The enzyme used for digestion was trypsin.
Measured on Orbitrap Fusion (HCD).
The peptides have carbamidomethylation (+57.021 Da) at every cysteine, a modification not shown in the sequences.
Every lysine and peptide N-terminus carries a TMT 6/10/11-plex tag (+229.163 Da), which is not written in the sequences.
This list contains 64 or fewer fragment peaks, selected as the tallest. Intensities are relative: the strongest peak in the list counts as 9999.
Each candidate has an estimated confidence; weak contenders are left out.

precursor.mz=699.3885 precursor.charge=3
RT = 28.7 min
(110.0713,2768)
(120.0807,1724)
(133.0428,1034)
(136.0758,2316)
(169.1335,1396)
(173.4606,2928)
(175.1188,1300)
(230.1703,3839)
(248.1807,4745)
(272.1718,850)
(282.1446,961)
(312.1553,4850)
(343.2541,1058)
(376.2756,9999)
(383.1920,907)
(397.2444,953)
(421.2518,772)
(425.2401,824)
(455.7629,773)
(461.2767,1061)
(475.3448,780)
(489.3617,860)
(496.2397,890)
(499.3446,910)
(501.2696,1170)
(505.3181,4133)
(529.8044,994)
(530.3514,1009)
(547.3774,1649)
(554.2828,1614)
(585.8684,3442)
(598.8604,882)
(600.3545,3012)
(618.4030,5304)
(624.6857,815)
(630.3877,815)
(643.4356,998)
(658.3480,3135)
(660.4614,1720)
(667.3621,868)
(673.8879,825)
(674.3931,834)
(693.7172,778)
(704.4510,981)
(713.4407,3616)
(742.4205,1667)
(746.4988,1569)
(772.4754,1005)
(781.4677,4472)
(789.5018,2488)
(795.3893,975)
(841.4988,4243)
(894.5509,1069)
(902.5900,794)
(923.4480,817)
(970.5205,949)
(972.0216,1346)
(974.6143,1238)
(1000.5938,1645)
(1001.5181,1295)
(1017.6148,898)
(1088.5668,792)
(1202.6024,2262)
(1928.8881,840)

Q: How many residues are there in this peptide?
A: Residue count: 13.

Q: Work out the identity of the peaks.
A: 376.28 = y1 +K | 505.32 = y2 +E | 618.40 = y3 +L | 781.47 = y4 +Y | 894.55 = y5 +L | 343.25 = b1 +I | 600.35 = b3 +QE | 713.44 = b4 +L | 841.50 = b5 +Q | 1088.57 = b7 +CS | 1202.60 = b8 +N | 693.72 = precursor-NH3³⁺ | 133.04 = C(cam) immonium | 136.08 = Y immonium | 230.17 = cleaved tag

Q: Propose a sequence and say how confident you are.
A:
1. IQELQCSNLYLEK [confident]

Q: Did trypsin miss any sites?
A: Missed sites: 0.

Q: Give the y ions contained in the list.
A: y1, y2, y3, y4 and y5.

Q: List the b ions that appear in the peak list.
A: b1, b3, b4, b5, b7 and b8.

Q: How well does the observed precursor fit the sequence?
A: Calculated m/z 699.3869 implies an error of +2.3 ppm.